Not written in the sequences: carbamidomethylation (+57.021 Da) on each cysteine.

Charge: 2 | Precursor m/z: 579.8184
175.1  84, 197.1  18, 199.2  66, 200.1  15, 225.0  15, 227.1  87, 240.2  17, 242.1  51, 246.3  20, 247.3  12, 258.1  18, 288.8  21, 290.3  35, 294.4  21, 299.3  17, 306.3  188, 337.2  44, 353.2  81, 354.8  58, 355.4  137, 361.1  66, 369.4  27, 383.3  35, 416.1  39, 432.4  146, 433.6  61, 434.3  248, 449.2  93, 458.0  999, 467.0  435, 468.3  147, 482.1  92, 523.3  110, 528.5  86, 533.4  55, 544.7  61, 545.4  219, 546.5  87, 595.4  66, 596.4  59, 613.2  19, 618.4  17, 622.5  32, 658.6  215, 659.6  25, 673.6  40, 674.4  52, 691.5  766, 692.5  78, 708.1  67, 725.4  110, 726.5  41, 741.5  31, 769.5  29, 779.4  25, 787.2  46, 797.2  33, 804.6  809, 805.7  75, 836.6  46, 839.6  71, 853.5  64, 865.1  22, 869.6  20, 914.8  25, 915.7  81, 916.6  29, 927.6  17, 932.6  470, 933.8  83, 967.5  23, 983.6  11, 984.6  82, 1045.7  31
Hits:
#1 [Delta:H(2)C(2)]-AKELEQKMR: probable
PTMs: an acetaldehyde adduct on the N-terminus | Monoisotopic mass: 1157.6227 Da | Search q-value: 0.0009 | From protein: Signal recognition particle protein (ffh, P37105) | Residues: 317-325 | Organism: Bacillus subtilis
Assigned peaks: 175.1 [y1] | 306.3 [y2] | 337.2 [b3-H2O] | 355.4 [b3] | 434.3 [y3] | 468.3 [b4] | 545.4 [y4-NH3] | 546.5 [y4-NH3 iso1] | 674.4 [y5-NH3] | 691.5 [y5] | 692.5 [y5 iso1] | 725.4 [b6] | 726.5 [b6 iso1] | 804.6 [y6] | 805.7 [y6 iso1] | 836.6 [b7-NH3] | 853.5 [b7] | 915.7 [y7-H2O] | 967.5 [b8-NH3] | 984.6 [b8]

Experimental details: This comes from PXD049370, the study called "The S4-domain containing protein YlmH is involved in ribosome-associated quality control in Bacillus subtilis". The sample is from Bacillus subtilis subsp. subtilis str. 168. Recorded for this sample: strain: 168; material: cells; medium: LB; extract: anti-FLAG affinity pull-down, in-gel tryptic digest. The proteins underwent trypsin digestion. The measurements were made on Q Exactive Plus. Fragment m/z values are accurate only to about 0.5.